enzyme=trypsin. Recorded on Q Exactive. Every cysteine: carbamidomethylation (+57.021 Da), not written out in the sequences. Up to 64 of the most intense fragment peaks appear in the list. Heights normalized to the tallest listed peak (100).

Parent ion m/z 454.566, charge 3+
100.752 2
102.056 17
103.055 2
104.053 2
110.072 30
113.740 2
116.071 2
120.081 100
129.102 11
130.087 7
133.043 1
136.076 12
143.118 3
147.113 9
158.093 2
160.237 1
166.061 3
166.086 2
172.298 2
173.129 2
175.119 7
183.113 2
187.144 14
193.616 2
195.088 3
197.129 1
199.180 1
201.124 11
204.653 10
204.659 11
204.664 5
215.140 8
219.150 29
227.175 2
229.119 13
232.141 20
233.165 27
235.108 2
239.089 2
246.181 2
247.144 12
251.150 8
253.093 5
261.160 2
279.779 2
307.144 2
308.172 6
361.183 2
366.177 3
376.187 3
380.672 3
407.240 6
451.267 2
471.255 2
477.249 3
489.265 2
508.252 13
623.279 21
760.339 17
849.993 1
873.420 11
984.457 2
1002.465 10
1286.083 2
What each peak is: 175.119 y1 +R, 232.141 y2 +G, 361.183 y3 +E, 508.252 y4 +F, 623.279 y5 +D, 760.339 y6 +H, 380.672 y6^2, 873.420 y7 +L, 1002.465 y8 +E, 261.160 b2 +IF, 158.093 y1-17, 984.457 y8-18, 471.255 b4-18, 233.165 a2, 201.124 int(VE-28), 219.150 int(FV-28), 229.119 int(VE), 247.144 int(FV), 251.150 int(LH), 253.093 int(HD), 366.177 int(LHD), 376.187 int(FVE), 102.056 E immonium, 110.072 H immonium, 120.081 F immonium
Possible identities:
* IFVELHDFEGR - 99%
Share of listed intensity explained: 71%
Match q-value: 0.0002